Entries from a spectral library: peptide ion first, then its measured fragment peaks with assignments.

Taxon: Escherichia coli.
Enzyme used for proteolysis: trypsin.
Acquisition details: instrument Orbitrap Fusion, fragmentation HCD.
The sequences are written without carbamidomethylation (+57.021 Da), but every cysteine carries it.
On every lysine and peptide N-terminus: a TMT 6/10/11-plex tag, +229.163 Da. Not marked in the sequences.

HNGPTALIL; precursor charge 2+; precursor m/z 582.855
120.080	12	?
175.118	11	?
181.610	13	?
230.176	12	?
245.186	7	y2
269.653	8	?
322.658	8	?
346.690	11	?
351.185	15	?
358.176	6	?
358.678	7	?
359.698	100	b5-18^2+
361.216	16	?
367.235	7	b1
368.211	7	?
368.703	35	b5^2+
376.281	5	?
381.219	12	?
382.209	13	?
390.224	11	?
395.216	73	b6-18^2+
404.222	52	b6^2+
431.235	7	?
446.766	6	?
460.764	7	b7^2+
538.299	14	b3
560.278	10	?
587.311	11	?
603.324	9	?
673.362	10	?
674.362	16	?
688.360	7	?
716.354	26	?
779.441	6	a6
802.405	7	?
807.436	25	b6
878.450	6	?
892.525	7	a7
920.519	17	b7
931.446	8	?
Confidence in the match: 95%

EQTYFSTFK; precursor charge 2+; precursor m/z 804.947
120.081	6	immonium F
136.075	5	immonium Y
175.119	6	?
176.166	11	?
181.612	8	?
188.166	8	?
230.176	68	?
331.224	16	a1
359.219	32	b1
376.282	28	y1
459.283	8	a2
487.277	25	b2
523.350	20	y2
544.299	5	?
560.330	10	a3
570.315	5	b3-18
588.325	29	b3
624.398	19	y3
711.429	26	y4
723.393	13	a4
751.388	31	b4
782.931	10	?
795.939	12	precursor-18^2+
854.416	7	?
858.498	23	y5
870.462	6	a5
898.456	21	b5
976.484	8	?
985.488	16	b6
1021.561	15	y6
1068.525	8	b7-18
1086.536	10	b7
1122.608	16	y7
1215.594	6	b8-18
1233.614	6	b8
1250.666	10	y8
1379.709	11	?
1406.721	5	?
1432.736	8	?
1450.747	100	?
Confidence in the match: 99%

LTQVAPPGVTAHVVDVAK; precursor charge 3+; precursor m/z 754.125
110.071	33	immonium H
175.119	13	?
209.139	9	int. HV-28
230.176	35	?
237.134	9	int. HV
252.134	9	int. PPG
343.260	10	b1
351.202	11	?
376.281	38	y1
416.240	23	?
434.239	16	?
447.318	26	y2
473.334	89	?
474.303	39	?
529.324	10	?
546.387	29	y3
560.294	8	?
572.366	21	b3
586.418	10	?
628.392	16	?
659.361	20	?
661.413	32	y4
671.434	32	b4
687.912	11	?
701.408	11	b12^2+
701.909	17	b12^2+ iso1
742.398	10	?
742.471	100	b5
751.444	11	y13-17^2+
759.947	13	y13^2+
760.406	12	?
760.482	52	y5
859.550	26	y6
873.493	13	?
996.607	9	y7
1034.539	19	?
1092.602	9	?
1264.749	20	b11
1265.753	24	b11 iso1
1349.702	24	?
Confidence in the match: 99%

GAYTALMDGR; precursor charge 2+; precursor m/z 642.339
148.786	5	?
148.795	9	?
148.800	13	?
148.805	8	?
148.815	5	?
158.092	9	y1-17
175.119	15	y1
176.166	5	?
188.166	7	?
215.113	9	y2-17
230.176	35	?
232.140	100	y2
248.187	8	?
287.197	8	b1
330.140	5	y3-17
330.240	8	a2
345.203	9	?
358.234	14	b2
376.281	9	?
461.180	4	y4-17
473.334	8	?
493.303	5	a3
521.298	10	b3
604.334	5	b4-18
620.324	5	?
622.344	17	b4
633.331	6	precursor-18^2+
665.386	5	a5
693.381	36	b5
763.374	5	y7
778.470	5	a6
806.465	22	b6
926.438	6	y8
937.505	5	b7
939.513	7	?
1052.531	33	b8
1054.495	7	?
1108.507	6	?
1125.532	87	?
1125.640	12	?
Confidence in the match: 99%

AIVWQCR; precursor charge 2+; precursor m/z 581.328
111.612	2	?
158.092	4	y1-17
159.091	6	immonium W
175.119	10	y1
176.166	3	?
188.166	4	?
230.176	19	?
273.219	6	?
301.213	13	?
315.145	2	?
318.123	7	y2-17
335.149	2	y2
376.282	5	?
386.302	4	?
414.297	14	?
446.181	2	y3-17
513.366	21	?
536.323	7	?
559.878	3	?
633.263	2	?
649.287	3	y4
650.290	5	?
660.430	2	?
672.453	2	?
699.445	6	b4
700.448	10	?
748.355	4	y5
749.358	8	?
827.503	3	b5
828.506	8	?
861.439	3	y6
862.441	11	?
933.478	9	?
987.489	7	?
1003.513	9	?
1003.639	3	?
1004.515	100	?
1004.642	25	?
1006.546	2	?
1032.510	2	?
Confidence in the match: 99%